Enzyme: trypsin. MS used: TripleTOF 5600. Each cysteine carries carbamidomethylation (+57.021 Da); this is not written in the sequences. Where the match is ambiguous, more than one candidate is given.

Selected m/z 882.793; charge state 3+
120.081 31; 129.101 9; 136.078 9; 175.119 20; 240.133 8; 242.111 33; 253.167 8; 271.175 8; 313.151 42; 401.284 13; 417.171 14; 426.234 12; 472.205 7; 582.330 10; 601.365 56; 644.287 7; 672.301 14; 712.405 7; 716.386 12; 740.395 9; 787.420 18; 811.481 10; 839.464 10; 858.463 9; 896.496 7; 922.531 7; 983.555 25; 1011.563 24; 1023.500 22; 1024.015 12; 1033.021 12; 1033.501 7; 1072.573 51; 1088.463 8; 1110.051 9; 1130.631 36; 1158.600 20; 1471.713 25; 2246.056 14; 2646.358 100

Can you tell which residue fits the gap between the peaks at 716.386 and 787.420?
The spacing of 71.034 matches alanine (A), whose residue mass is 71.037.

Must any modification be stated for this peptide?
Yes. Modification list: acetylation on the N-terminus.

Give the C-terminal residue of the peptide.
R, that is, arginine.

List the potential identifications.
- [Acetyl]-AQALRGTVTAFPGFDERADAEILR 99%

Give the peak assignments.
| m/z | ion |
|---|---|
| 175.119 | y1 |
| 401.284 | y3 |
| 601.365 | y5 |
| 716.386 | y6 |
| 787.420 | y7 |
| 1072.573 | y9 |
| 1033.021 | y19++ |
| 242.111 | b2 |
| 313.151 | b3 |
| 426.234 | b4 |
| 582.330 | b5 |
| 740.395 | b7 |
| 839.464 | b8 |
| 1011.563 | b10 |
| 1023.500 | b19++ |
| 2246.056 | b21 |
| 271.175 | y2-NH3 |
| 1471.713 | y13-NH3 |
| 1024.015 | y19-H2O++ |
| 1158.600 | y21-H2O++ |
| 712.405 | a7 |
| 983.555 | a10 |
| 2646.358 | prec |
| 417.171 | internal PGFD |
| 120.081 | immonium F |

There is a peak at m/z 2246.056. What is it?
The ion b21 accounts for m/z 2246.056: the first 21 residues (AQALRGTVTAFPGFDERADAE), charge 1+.

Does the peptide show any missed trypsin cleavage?
missed=2; after R5 and R17.

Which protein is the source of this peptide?
Annexin (ANXA5, G1TED6), residues 2 to 25.

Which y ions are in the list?
y1, y3, y5, y6, y7, y9 and y19.